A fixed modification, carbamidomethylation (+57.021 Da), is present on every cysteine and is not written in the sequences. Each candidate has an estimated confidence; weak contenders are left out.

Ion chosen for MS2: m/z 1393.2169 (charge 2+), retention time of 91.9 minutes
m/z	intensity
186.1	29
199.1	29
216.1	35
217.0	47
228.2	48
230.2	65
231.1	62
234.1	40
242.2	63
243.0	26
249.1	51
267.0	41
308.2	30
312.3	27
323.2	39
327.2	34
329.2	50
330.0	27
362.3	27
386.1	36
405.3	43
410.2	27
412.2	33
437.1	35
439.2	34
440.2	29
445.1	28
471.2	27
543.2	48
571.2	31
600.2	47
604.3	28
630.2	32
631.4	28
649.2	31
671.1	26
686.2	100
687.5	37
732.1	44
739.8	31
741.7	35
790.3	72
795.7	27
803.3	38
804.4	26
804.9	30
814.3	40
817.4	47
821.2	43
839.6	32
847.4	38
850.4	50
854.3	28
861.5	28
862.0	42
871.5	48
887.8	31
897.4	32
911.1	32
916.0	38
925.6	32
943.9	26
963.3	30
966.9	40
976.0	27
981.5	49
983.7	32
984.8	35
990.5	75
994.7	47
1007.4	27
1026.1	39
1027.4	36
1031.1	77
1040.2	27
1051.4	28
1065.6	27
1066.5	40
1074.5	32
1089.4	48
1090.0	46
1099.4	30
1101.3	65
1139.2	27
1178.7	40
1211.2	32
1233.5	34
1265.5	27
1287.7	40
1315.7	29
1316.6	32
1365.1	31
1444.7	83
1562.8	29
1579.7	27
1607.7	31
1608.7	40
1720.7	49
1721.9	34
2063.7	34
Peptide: KSGIGGADGKHGLHEYLQTQVVYLQS (99%)
Modified residues: none
Theoretical neutral mass: 2784.4195 Da
Error: -0.1 ppm
Share of listed intensity explained: 18%
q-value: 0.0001
Protein match: Lactaldehyde dehydrogenase (aldA, P25553)
Species: Escherichia coli
Observed mass: 2784.419 Da
Residues the ladder does not order: K1-S2, G3-I4, G5-A7, G9-K10, H11-L13, L17-L24, Q25-S26
Fragment matches: 199.1 b2-NH3 | 216.1 b2 | 234.1 y2 | 386.1 b4 | 571.2 b7 | 686.2 b8 | 854.3 b10-NH3 | 871.5 b10 | 990.5 b11-H2O | 1065.6 y9 or b12 | 1178.7 y10 | 1315.7 b14 | 1444.7 b15 | 1579.7 a16 | 1607.7 y13 | 1720.7 y14 or b17

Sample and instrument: Species sampled: Escherichia coli. Recorded for this sample: material: cells. The sample was digested using trypsin. Note that the instrument was Orbitrap Fusion Lumos. Fragment tolerance: 0.5 m/z.